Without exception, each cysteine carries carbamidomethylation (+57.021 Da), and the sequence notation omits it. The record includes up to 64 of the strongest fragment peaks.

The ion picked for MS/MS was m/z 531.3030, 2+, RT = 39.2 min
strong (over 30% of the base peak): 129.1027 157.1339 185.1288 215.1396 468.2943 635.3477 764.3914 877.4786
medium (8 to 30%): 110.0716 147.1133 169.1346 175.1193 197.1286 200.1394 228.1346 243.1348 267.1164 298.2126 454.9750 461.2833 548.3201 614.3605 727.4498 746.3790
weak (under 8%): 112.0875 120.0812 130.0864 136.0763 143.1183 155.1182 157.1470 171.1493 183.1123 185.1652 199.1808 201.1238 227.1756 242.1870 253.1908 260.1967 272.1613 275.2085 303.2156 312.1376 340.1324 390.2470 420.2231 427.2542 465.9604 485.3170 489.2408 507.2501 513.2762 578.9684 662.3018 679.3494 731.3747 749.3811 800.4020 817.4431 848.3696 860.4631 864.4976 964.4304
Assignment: ALLQ[Deamidated]SSASRK
Confidence: confident
Error: +3.6 ppm; Explained intensity: 63%; Species: Homo sapiens; Measured neutral mass: 1060.591 Da; Order not shown by the fragments: A1-L2
Identified fragments: 147.1133 is y1; 303.2156 is y2; 390.2470 is y3; 461.2833 is y4; 548.3201 is y5; 635.3477 is y6; 764.3914 is y7; 877.4786 is y8; 185.1288 is b2; 298.2126 is b3; 427.2542 is b4; 129.1027 is y1-H2O; 130.0864 is y1-NH3; 746.3790 is y7-H2O; 157.1339 is a2; 199.1808 is LL-CO internal; 215.1396 is LQ[Deamidated]-CO internal; 227.1756 is LL internal; 243.1348 is LQ[Deamidated] internal; 112.0875 is imm R-NH3

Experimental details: Sampled organism(s): Homo sapiens. Sample conditions: strain: HEK293T; material: cells; method: Q Exactive, data-dependent MS/MS. The protein sample was treated with trypsin for digestion. Precursor fragmentation: HCD.